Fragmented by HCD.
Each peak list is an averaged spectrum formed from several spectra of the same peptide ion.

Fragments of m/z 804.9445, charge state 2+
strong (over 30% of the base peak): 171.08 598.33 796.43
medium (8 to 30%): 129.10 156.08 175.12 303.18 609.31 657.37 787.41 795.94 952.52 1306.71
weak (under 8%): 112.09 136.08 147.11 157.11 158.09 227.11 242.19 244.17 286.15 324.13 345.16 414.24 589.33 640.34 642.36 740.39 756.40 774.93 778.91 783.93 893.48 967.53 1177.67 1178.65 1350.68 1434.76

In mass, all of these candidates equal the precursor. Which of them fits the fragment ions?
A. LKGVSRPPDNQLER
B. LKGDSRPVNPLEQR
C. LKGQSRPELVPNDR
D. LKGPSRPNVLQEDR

Answer: B, LKGDSRPVNPLEQR. Counting the matched b and y ions gives 3 for A, 14 for B, 3 for C and 3 for D.

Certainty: secure
Annotation: 112.09 = immonium R-NH3, 157.11 = y1-H2O, 158.09 = y1-NH3, 175.12 = y1, 242.19 = b2, 286.15 = y2-NH3, 303.18 = y2, 414.24 = b4, 589.33 = b11²⁺, 598.33 = y10²⁺, 640.34 = b6-NH3, 642.36 = y5, 657.37 = b6, 756.40 = y6, 795.94 = precursor-H2O²⁺, 796.43 = precursor-NH3²⁺, 952.52 = y8, 967.53 = b9, 1177.67 = b11, 1306.71 = b12, 1350.68 = y12-NH3, 1434.76 = b13